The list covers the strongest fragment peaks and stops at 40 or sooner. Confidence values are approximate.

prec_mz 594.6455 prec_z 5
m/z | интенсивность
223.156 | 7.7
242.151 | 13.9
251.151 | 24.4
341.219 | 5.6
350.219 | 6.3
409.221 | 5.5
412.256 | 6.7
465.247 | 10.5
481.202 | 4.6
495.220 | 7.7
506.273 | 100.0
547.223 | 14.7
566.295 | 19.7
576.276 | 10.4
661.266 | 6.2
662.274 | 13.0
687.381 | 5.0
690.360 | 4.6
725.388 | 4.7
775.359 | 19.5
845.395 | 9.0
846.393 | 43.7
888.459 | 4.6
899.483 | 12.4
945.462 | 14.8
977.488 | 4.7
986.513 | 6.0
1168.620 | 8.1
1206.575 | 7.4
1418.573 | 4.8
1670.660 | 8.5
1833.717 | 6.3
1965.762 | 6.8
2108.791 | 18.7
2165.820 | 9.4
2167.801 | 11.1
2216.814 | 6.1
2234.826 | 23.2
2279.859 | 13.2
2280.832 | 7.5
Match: YSFHGDC(cam)EHTLAHDYC(cam)DGNPSPSFR [0.90]
Mods: carbamidomethylation on C7 and carbamidomethylation on C16
Formula: C127H173N37O43S2
Theoretical neutral mass: 2968.1929 Da
Mass error: -0.6 ppm
Organism: Danio rerio
Precursor neutral mass: 2968.191 Da
Ion assignments:
y3	409.22
y4	506.27
y5-17	576.28
y6	690.36
b12	1418.57
b14	1670.66
b15	1833.72
b17	2108.79
b18	2165.82
b19	2279.86

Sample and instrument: The biological source of the sample is Danio rerio. Homogenized mandible tissue protein (200 µg) digested by FASP with LysC and trypsin, C18 desalted; nanoUPLC 180 min reversed-phase gradient on Q Exactive HF, positive ESI, Top15 data-dependent HCD. Sample details: material: regenerating mandible tissue. Enzymatic digestion was performed using trypsin. The instrument used was Q Exactive HF. Fragment m/z values are singly charged equivalents where a charge could be assigned, and as recorded otherwise.